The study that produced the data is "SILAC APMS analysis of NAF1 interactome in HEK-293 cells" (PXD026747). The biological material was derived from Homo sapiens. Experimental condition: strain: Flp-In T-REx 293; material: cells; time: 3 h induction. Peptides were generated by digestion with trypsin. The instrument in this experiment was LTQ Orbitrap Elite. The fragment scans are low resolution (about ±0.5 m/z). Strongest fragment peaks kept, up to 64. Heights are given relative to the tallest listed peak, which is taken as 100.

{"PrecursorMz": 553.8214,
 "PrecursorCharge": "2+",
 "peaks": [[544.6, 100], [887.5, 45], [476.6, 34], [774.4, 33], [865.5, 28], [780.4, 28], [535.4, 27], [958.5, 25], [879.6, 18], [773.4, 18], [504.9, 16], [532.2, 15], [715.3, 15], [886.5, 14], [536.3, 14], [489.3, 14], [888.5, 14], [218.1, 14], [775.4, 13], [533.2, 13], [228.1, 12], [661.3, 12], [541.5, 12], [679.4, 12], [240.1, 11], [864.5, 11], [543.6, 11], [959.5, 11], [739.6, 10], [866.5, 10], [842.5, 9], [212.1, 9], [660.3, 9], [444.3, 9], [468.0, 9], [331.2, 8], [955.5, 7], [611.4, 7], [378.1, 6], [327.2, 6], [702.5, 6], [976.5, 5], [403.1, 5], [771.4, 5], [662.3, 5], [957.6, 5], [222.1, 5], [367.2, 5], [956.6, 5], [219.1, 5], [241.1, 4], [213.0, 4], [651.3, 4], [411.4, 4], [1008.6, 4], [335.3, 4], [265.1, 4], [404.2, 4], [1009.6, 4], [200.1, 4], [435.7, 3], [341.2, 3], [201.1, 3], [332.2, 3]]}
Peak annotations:
- y2, 265.1
- y3, 378.1
- y6, 679.4
- y7, 780.4
- y8, 879.6
- b2, 228.1
- b3, 327.2
- b8, 842.5
- y6-H2O, 661.3
- y9-NH3, 976.5
- b4-NH3, 411.4
- a2, 200.1
- parent-H2O^2, 544.6
Candidate: LNVTDSVINK[Label:2H(4)] (confidence 0.99)
Elemental formula: C47H79[2H]4N13O17
Monoisotopic mass: 1105.6281 Da
Mass error: +0.1 ppm
Source protein: Serine/threonine-protein kinase RIO1 (RIOK1, Q9BRS2)
Location: 125-134
Order not shown by the fragments: L1-N2, D5-V7, N9-K10